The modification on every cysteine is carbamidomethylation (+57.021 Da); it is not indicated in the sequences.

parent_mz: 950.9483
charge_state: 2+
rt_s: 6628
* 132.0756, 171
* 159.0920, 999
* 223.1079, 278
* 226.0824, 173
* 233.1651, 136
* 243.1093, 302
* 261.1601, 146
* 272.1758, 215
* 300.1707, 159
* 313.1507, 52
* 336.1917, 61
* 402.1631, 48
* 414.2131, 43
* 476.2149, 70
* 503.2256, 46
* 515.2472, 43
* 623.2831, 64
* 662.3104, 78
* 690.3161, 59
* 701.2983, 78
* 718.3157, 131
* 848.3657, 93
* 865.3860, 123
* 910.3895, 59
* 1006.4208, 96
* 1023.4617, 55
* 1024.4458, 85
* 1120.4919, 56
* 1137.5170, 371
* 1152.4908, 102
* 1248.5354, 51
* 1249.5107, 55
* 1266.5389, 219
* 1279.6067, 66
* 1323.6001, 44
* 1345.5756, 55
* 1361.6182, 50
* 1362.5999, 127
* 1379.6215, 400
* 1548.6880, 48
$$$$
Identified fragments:
159.0920  imm(W)
223.1079  y2
226.0824  b2-NH3
233.1651  int. IF-CO
243.1093  b2
261.1601  int. IF
272.1758  int. LW-CO
300.1707  int. LW
313.1507  int. PTN
336.1917  y3
402.1631  int. SAEN
414.2131  int. NLW
476.2149  int. PTNY
623.2831  int. PTNYF
690.3161  a6
718.3157  b6
848.3657  b7-NH3
865.3860  b7
1006.4208  b9-NH3
1023.4617  b9
1152.4908  b10
1248.5354  b11-H2O
1249.5107  b11-NH3
1266.5389  b11
1361.6182  b12-H2O
1362.5999  b12-NH3
1379.6215  b12
1548.6880  b13-NH3
Top hit: NQPTNYFSAENLWIFG
Reliability: 95%
Mods: none; Matched intensity: 79%; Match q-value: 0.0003; Protein match: NADP-dependent oxidoreductase domain-containing protein (SMACR_04649, A0A8S8ZGR5); Position in protein: 418-433; Precursor neutral mass: 1899.882 Da; Peptide ends: one end was not made by the enzyme; Order not fixed by the main ion series: N1-Q2, P3-Y6, S8-A9, F15-G16

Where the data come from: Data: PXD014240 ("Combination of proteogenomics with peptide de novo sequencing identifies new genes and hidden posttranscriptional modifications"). Material from Sordaria macrospora was analysed. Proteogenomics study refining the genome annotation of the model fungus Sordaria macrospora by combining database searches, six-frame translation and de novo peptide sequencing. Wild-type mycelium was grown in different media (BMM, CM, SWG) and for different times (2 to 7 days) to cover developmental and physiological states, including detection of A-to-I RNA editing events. Protease for the digest: trypsin.